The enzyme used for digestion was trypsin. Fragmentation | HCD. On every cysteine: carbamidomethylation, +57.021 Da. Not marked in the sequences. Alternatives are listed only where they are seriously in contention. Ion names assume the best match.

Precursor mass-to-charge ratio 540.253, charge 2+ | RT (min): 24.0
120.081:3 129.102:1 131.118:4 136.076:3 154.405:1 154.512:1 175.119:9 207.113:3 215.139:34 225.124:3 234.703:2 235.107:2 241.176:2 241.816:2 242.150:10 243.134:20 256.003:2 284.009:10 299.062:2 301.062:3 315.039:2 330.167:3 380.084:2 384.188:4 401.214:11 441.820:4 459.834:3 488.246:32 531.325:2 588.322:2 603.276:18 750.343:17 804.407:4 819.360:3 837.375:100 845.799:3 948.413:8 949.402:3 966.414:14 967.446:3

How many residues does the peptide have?
9 residues long.

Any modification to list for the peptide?
Yes. Modification list: deamidation on Q2.

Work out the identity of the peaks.
y7 837.375, a2 215.139, y4 488.246, b2 243.134, y5 603.276, y6 750.343, y8 966.414, y3 401.214, y1 175.119, y8-H2O 948.413, y3-NH3 384.188, b3 330.167, y8-NH3 949.402, internal SF-CO 207.113, b2-H2O 225.124, y7-H2O 819.360, F immonium 120.081, internal SF 235.107

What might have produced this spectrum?
LQ(deam)SFDSPER
Est. probability: 0.99

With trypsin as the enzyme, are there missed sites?
None were missed.